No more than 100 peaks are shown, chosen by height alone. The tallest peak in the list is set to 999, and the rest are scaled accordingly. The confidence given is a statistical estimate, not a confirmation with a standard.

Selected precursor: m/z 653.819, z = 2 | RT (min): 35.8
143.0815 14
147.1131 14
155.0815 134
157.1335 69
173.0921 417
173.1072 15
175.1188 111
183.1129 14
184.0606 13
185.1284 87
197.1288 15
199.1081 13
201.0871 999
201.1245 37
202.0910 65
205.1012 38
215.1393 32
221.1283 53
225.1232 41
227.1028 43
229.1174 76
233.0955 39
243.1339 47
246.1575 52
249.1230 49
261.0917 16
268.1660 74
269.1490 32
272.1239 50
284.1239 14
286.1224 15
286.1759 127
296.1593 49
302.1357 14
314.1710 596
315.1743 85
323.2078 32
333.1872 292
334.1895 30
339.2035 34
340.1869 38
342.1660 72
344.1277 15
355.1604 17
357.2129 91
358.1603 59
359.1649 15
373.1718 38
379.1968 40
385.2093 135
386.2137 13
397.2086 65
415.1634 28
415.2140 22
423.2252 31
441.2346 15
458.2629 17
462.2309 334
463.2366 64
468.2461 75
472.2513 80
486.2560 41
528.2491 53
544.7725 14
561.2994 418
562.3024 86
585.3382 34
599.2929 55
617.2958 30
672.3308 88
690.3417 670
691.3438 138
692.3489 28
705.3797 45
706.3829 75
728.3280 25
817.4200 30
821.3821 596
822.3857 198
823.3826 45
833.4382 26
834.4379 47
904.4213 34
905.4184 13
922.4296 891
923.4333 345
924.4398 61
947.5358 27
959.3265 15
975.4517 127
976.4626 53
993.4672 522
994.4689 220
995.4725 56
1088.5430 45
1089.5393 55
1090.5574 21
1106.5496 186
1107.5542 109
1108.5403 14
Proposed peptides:
#1 AELATMEVESAR [99%]
Molecular formula: C53H91N15O21S | Bond coverage: 10 of 11 | Protein match: Sorting nexin-15 (SNX15, Q9NRS6) | Organism: Homo sapiens | Observed mass: 1305.623 Da | Residues the ladder does not order: A1-E2
Ion assignments: b2 (201.0871) | y8 (922.4296) | y6 (690.3417) | b3 (314.1710) | y7 (821.3821) | y9 (993.4672) | y5 (561.2994) | a2 (173.0921) | y8 13C (923.4333) | y4 (462.2309) | y3 (333.1872) | y9 13C (994.4689) | y7 13C (822.3857) | y10 (1106.5496) | y6 13C (691.3438) | b4 (385.2093) | a3 (286.1759) | y9-H2O (975.4517) | y1 (175.1188) | y10 13C (1107.5542) | a4 (357.2129) | y6-H2O (672.3308) | internal-LA (185.1284) | y5 13C (562.3024) | b3 13C (315.1743) | internal-EV (229.1174) | b5-H2O (468.2461) | internal-LA-CO (157.1335) | b2 13C (202.0910) | y4 13C (463.2366) | y8 13C2 (924.4398) | internal-EVE (358.1603) | y9 13C2 (995.4725) | y10-H2O 13C (1089.5393) | y9-H2O 13C (976.4626) | y2 (246.1575) | b3-H2O (296.1593) | internal-EL (243.1339) | y10-H2O (1088.5430) | y7 13C2 (823.3826) | internal-EL-H2O (225.1232) | b5 (486.2560) | internal-TM (233.0955) | internal-TM-CO (205.1012) | internal-EV-CO (201.1245) | y8-H2O (904.4213) | internal-EL-CO (215.1393) | y3 13C (334.1895) | b6 (617.2958) | y6 13C2 (692.3489) | b7-H2O (728.3280) | a5 (458.2629) | internal-ME (261.0917) | internal-EVE 13C (359.1649) | y10-H2O 2+ (544.7725) | b4 13C (386.2137) | y8-H2O 13C (905.4184)

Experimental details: Source species: Homo sapiens. The fragmentation method was HCD.